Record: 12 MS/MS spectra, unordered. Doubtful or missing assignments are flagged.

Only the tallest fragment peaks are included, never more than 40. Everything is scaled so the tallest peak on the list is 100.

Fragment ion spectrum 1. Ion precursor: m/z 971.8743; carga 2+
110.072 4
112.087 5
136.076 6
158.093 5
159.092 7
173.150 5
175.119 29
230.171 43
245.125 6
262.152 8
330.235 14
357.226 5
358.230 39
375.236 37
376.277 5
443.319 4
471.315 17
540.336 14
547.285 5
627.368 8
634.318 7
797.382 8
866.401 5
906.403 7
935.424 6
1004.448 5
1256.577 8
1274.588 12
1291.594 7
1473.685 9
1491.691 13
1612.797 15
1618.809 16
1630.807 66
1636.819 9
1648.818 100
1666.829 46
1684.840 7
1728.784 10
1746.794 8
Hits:
  [+229.1629]-QLS[+79.9663]SSS[+79.9663]S[+79.9663]YSGDISR [0.40]
  [+229.1629]-QLS[+79.9663]SS[+79.9663]SS[+79.9663]YSGDISR [0.30]
  [+229.1629]-QLS[+79.9663]SS[+79.9663]S[+79.9663]SYSGDISR [0.05]
  [+229.1629]-QLSS[+79.9663]SS[+79.9663]S[+79.9663]YSGDISR [0.05]
The site of the modification is ambiguous.
Protein's organism: Homo sapiens
Precursor neutral mass: 1941.734 Da
Assigned peaks (best match): y1 (175.119), y2 (262.152), y3 (375.236), y5 (547.285), y6 (634.318), y7 (797.382), b1 (358.230), b2 (471.315), y1-NH3 (158.093), y2-NH3 (245.125), y3-H2O (357.226), y8-H3PO4 (866.401), b3-H3PO4 (540.336), b4-H3PO4 (627.368), a1 (330.235), a2 (443.319), imm(R-NH3) (112.087), imm(Y) (136.076), cleaved tag (230.171)

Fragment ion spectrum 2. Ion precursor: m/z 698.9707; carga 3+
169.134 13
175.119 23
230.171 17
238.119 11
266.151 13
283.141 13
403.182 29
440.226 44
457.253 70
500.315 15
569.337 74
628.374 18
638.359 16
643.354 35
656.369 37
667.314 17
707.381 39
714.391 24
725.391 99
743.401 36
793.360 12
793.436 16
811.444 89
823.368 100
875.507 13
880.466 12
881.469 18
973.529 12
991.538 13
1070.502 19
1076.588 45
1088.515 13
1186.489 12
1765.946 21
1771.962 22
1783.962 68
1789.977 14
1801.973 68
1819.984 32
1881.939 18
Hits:
  [+229.1629]-RNS[+79.9663]SS[+79.9663]PVS[+79.9663]PASVPGQR [0.75]
  [+229.1629]-RNSS[+79.9663]S[+79.9663]PVS[+79.9663]PASVPGQR [0.25]
The site of the modification is ambiguous.
Protein's organism: Homo sapiens
Precursor neutral mass: 2093.890 Da
Assigned peaks (best match): y1 (175.119), y4 (457.253), y6 (643.354), y7 (714.391), y8 (811.444), b2 (500.315), b3 (667.314), y4-NH3 (440.226), y8-H2O (793.436), y9-H3PO4 (880.466), y11-H3PO4 (1076.588), b3-H3PO4 (569.337), b4-H3PO4 (656.369), b5-H3PO4 (823.368), b8-H3PO4 (1186.489), internal PGQ (283.141), cleaved tag (230.171)

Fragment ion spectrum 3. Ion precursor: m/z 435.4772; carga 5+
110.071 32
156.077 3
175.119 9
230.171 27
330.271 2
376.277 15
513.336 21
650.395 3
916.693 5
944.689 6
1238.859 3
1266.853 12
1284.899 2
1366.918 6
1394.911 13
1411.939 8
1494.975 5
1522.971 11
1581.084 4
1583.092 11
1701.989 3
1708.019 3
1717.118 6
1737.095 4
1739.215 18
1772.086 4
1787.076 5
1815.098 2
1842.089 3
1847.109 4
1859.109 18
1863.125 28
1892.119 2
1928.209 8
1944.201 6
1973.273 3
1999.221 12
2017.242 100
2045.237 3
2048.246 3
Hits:
  [+229.1629]-K[+229.1629]K[+229.1629]PPQQQHHK[+229.1629] isolated at M+1 [0.99]
Explained intensity: 37%
Protein's organism: Homo sapiens
Precursor neutral mass: 2172.350 Da (M+1 peak)
Assigned peaks: y1 (376.277), y2 (513.336), y3 (650.395), b2 (944.689), b5 (1266.853), b6 (1394.911), b7 (1522.971), a2 (916.693), a5 (1238.859), a6 (1366.918), a7 (1494.975), imm(H) (110.071), cleaved tag (230.171)

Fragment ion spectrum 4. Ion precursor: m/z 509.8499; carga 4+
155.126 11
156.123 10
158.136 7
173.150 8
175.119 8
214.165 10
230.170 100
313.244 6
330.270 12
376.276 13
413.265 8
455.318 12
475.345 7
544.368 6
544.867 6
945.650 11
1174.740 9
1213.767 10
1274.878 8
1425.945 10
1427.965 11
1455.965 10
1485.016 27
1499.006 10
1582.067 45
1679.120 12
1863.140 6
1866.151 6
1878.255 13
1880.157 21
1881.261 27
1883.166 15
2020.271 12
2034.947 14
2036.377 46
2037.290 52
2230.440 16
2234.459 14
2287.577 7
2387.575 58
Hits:
  [+229.1629]-KPPPISK[+229.1629]K[+229.1629]PK[+229.1629] [0.55]
  K[+229.1629]PPPISK[+229.1629]K[+229.1629]PK[+229.1629] [0.15]
The site of the modification is ambiguous.
Precursor neutral mass: 2035.370 Da
Assigned peaks (best match): y1 (376.276), y5 (1274.878), y7 (1485.016), y8 (1582.067), y9 (1679.120), b2 (455.318), a1 (330.270), precursor (2036.377), cleaved tag (230.170)

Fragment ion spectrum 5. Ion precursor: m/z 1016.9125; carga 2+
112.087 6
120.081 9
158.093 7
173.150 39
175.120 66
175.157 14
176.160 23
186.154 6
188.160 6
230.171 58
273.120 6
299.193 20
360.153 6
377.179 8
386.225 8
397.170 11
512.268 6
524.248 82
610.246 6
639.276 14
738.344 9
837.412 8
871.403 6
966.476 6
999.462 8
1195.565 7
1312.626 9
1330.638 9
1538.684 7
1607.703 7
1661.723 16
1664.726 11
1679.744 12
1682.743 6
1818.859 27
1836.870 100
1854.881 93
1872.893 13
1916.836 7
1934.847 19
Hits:
  [+229.1629]-S[+79.9663]SGS[+79.9663]ETEQVVDFSDR isolated at M+1 [0.95]
Explained intensity: 40%
Protein's organism: Homo sapiens
Precursor neutral mass: 2031.810 Da (M+1 peak)
Assigned peaks: y1 (175.120), y3 (377.179), y4 (524.248), y5 (639.276), y6 (738.344), y7 (837.412), y10 (1195.565), b1 (397.170), y1-NH3 (158.093), y2-NH3 (273.120), y3-NH3 (360.153), b2-H3PO4 (386.225), b4-H3PO4 (610.246), imm(R-NH3) (112.087), imm(F) (120.081), cleaved tag (230.171)

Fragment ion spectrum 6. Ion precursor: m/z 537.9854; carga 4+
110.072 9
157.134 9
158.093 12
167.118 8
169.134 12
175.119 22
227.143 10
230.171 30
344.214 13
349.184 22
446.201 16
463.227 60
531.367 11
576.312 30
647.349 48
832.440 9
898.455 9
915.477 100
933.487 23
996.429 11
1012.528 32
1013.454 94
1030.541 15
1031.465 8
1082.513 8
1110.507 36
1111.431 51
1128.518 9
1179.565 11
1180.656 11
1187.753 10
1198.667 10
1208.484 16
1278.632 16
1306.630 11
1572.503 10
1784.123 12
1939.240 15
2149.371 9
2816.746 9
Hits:
  [+229.1629]-NHS[+79.9663]GS[+79.9663]RT[+79.9663]PPVALNSSR [0.75]
Precursor neutral mass: 2147.912 Da
Assigned peaks: y1 (175.119), y3 (349.184), y4 (463.227), y5 (576.312), y6 (647.349), b1 (344.214), y1-NH3 (158.093), y4-NH3 (446.201), b7-H3PO4 (1111.431), b8-H3PO4 (1208.484), imm(H) (110.072), cleaved tag (230.171)

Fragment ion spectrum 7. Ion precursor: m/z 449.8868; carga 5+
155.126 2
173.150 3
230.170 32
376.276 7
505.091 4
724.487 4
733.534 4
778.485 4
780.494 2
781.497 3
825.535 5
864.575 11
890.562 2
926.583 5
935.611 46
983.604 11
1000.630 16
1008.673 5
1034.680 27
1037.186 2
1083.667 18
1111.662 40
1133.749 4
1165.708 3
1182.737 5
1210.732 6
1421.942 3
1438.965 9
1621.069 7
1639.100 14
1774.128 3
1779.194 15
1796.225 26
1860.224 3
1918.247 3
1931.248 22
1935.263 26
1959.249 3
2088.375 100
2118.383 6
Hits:
  [+229.1629]-HK[+229.1629]TTGQVVAMK[+229.1629]K[+229.1629] isolated at M+1 [0.99]
Explained intensity: 44%
Protein's organism: Homo sapiens
Precursor neutral mass: 2244.398 Da (M+1 peak)
Assigned peaks: y1 (376.276), y2 (733.534), y3 (864.575), y4 (935.611), y5 (1034.680), y6 (1133.749), b2 (724.487), b3 (825.535), b4 (926.583), b5 (983.604), b6 (1111.662), b7 (1210.732), a6 (1083.667), a7 (1182.737), cleaved tag (230.170)

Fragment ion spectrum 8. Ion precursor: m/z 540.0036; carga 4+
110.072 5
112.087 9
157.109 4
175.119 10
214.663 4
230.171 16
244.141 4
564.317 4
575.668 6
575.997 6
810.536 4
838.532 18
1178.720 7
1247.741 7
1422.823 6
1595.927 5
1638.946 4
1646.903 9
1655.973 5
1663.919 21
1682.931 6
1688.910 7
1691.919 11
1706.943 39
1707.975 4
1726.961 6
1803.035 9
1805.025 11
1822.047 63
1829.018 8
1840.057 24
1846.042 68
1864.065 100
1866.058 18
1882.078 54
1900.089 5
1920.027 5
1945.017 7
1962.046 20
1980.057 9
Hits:
  [+229.1629]-NHK[+229.1629]PSRS[+79.9663]FS[+79.9663]RS[+79.9663]R [0.45]
  [+229.1629]-NHK[+229.1629]PS[+79.9663]RSFS[+79.9663]RS[+79.9663]R [0.15]
  [+229.1629]-NHK[+229.1629]PS[+79.9663]RS[+79.9663]FSRS[+79.9663]R [0.10]
  [+229.1629]-NHK[+229.1629]PS[+79.9663]RS[+79.9663]FS[+79.9663]RSR [0.05]
The site of the modification is ambiguous.
Precursor neutral mass: 2155.985 Da
Assigned peaks (best match): y1 (175.119), b3 (838.532), b6 (1178.720), y1-H2O (157.109), y2-H3PO4 (244.141), b7-H3PO4 (1247.741), a3 (810.536), imm(H) (110.072), imm(R-NH3) (112.087), cleaved tag (230.171)

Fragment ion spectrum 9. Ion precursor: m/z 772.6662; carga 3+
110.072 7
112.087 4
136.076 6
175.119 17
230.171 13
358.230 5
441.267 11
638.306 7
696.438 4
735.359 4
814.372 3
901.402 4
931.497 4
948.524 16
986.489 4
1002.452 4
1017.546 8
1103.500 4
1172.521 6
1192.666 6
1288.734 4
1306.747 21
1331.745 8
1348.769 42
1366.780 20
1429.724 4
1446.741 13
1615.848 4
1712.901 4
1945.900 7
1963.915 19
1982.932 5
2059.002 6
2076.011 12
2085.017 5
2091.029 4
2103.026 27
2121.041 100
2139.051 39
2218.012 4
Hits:
  [+229.1629]-QIS[+79.9663]RHN[+0.9840]S[+79.9663]TTSSTSSGGYR [0.90]
Explained intensity: 19%
Protein's organism: Homo sapiens
Precursor neutral mass: 2314.977 Da
Assigned peaks: y1 (175.119), y8 (814.372), y9 (901.402), y10 (1002.452), y11 (1103.500), b1 (358.230), y12-H3PO4 (1172.521), b4-H3PO4 (696.438), b6-H3PO4 (948.524), imm(H) (110.072), imm(R-NH3) (112.087), imm(Y) (136.076), cleaved tag (230.171)

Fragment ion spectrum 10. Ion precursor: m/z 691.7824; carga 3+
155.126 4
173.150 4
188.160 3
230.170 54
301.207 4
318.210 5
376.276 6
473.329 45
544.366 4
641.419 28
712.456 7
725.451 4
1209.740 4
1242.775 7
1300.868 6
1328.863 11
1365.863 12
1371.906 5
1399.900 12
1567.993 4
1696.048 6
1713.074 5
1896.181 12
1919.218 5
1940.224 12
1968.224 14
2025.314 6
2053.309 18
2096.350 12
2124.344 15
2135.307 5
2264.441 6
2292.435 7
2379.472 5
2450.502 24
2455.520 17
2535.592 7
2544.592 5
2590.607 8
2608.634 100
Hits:
  [+229.1629]-AQK[+229.1629]GQK[+229.1629]APAQK[+229.1629] isolated at M+2 [0.45]
Precursor neutral mass: 2072.325 Da (M+2 peak)
Assigned peaks: y1 (376.276), b1 (301.207), b6 (1328.863), b7 (1399.900), b9 (1567.993), b10 (1696.048), a6 (1300.868), a7 (1371.906), cleaved tag (230.170)

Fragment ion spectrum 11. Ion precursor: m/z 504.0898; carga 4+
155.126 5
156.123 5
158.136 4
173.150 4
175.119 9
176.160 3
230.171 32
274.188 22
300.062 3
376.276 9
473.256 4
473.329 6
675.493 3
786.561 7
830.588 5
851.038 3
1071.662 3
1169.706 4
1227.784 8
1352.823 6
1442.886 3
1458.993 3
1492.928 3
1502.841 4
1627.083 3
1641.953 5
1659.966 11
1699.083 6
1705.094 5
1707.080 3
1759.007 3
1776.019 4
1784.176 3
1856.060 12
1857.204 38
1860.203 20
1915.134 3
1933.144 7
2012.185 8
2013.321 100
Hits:
  AK[+229.1629]K[+229.1629]PAGATPK[+229.1629]K[+229.1629] [0.40]
Precursor neutral mass: 2012.330 Da
Assigned peaks: y1 (376.276), y3 (830.588), y8 (1227.784), b3 (786.561), cleaved tag (230.171)

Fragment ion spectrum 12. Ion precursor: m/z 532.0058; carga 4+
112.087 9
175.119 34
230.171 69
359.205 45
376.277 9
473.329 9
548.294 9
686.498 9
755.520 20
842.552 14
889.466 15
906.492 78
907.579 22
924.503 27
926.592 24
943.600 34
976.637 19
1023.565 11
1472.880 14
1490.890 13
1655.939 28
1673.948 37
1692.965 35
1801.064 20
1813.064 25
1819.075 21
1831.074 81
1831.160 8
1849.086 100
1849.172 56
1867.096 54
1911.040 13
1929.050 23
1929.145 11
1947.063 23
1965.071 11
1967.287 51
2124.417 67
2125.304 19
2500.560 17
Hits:
  [+229.1629]-VK[+229.1629]SS[+79.9663]T[+79.9663]PPRQS[+79.9663]PSR [0.40]
  [+229.1629]-VK[+229.1629]S[+79.9663]ST[+79.9663]PPRQS[+79.9663]PSR [0.40]
The site of the modification is ambiguous.
Precursor neutral mass: 2123.994 Da
Assigned peaks (best match): y1 (175.119), y3 (359.205), b2 (686.498), y8-H3PO4 (906.492), b3-H2O (755.520), b4-H3PO4 (842.552), b5-H3PO4 (1023.565), imm(R-NH3) (112.087), cleaved tag (230.171)

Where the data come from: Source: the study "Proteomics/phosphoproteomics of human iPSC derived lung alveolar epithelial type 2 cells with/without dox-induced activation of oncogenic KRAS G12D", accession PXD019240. The sample originates from Homo sapiens. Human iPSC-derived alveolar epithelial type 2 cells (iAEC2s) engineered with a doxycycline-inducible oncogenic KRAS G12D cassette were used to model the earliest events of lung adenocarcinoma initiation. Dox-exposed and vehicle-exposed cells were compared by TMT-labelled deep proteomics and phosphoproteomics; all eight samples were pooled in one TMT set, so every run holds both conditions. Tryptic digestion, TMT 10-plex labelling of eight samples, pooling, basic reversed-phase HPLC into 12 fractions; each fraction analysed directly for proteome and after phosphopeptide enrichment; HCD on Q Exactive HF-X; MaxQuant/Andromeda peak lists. Proteins were cut into peptides with trypsin. Run on Q Exactive HF-X. Fragments with a clear isotope pattern were recalculated as singly charged ions.